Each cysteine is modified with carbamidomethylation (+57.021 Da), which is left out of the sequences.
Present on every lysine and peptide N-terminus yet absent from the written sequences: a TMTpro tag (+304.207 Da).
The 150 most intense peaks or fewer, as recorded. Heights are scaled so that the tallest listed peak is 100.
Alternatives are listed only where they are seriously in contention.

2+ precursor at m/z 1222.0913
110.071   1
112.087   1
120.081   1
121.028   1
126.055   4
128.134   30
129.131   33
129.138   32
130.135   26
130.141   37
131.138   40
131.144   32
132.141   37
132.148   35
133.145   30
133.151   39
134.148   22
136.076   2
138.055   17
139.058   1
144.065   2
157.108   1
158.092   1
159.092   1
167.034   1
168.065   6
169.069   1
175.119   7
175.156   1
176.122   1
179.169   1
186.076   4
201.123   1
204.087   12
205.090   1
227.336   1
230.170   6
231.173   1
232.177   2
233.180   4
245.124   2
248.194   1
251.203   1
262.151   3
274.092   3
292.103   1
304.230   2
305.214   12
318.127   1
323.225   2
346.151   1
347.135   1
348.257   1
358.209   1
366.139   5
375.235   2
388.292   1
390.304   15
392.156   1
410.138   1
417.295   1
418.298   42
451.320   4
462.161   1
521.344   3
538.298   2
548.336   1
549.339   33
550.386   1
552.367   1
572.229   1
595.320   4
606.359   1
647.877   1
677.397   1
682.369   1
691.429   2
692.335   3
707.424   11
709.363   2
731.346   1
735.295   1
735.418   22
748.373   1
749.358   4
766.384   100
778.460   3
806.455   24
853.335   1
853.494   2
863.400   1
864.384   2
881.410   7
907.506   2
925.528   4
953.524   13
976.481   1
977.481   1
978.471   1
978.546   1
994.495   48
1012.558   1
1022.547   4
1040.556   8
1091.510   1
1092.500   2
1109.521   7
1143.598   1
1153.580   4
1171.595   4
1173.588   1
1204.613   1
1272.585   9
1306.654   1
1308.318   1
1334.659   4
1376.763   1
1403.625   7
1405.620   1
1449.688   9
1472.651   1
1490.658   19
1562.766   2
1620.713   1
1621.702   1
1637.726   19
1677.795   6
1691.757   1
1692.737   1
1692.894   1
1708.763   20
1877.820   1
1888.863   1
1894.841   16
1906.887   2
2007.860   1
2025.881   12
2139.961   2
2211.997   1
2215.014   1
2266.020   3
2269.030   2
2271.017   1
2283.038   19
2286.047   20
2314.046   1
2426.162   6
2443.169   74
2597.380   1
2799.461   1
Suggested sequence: LMWAFSMYDLDGNGYISR - 0.99
Chemical formula: C105[13C]7H164N24[15N]2O31S2
Error: +0.3 ppm
Intensity explained: 85%
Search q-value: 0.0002
Residues the ladder does not order: none
Explained peaks: 175.119 y1, 262.151 y2, 375.235 y3, 538.298 y4, 595.320 y5, 709.363 y6, 766.384 y7, 881.410 y8, 994.495 y9, 1109.521 y10, 1272.585 y11, 1403.625 y12, 1490.658 y13, 1637.726 y14, 1708.763 y15, 1894.841 y16, 2025.881 y17, 418.298 b1, 549.339 b2, 735.418 b3, 806.455 b4, 953.524 b5, 1040.556 b6, 1171.595 b7, 1334.659 b8, 1449.688 b9, 1562.766 b10, 1677.795 b11, 157.108 y1-18, 158.092 y1-17, 245.124 y2-17, 358.209 y3-17, 692.335 y6-17, 748.373 y7-18, 749.358 y7-17, 863.400 y8-18, 864.384 y8-17, 976.481 y9-18, 1091.510 y10-18, 1092.500 y10-17, 1472.651 y13-18, 1620.713 y14-17, 1877.820 y16-17, 2007.860 y17-18, 1022.547 b6-18, 1153.580 b7-18, 1888.863 b14-17, 390.304 a1, 521.344 a2, 707.424 a3, 778.460 a4, 925.528 a5, 1012.558 a6, 1143.598 a7, 2443.169 parent, 201.123 int IS, 318.127 int MW, 392.156 int GNGY, 410.138 int MYD, 112.087 immonium R-17, 120.081 immonium F, 136.076 immonium Y, 159.092 immonium W, 305.214 cleaved tag, 128.134 tag reporter, 129.131 tag reporter, 129.138 tag reporter, 130.135 tag reporter, 130.141 tag reporter, 131.138 tag reporter, 131.144 tag reporter, 132.141 tag reporter, 132.148 tag reporter, 133.145 tag reporter, 133.151 tag reporter, 134.148 tag reporter, 176.122 y1 isotope

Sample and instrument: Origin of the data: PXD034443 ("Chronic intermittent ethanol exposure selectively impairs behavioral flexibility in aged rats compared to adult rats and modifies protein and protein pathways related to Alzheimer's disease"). This sample is of Rattus norvegicus origin. Sample details: material: hippocampus; time: aged (70 weeks old at start); tmt mix: ethanol gavage and water gavage rats; fraction: 20. Enzyme: trypsin. Which instrument? Q Exactive HF.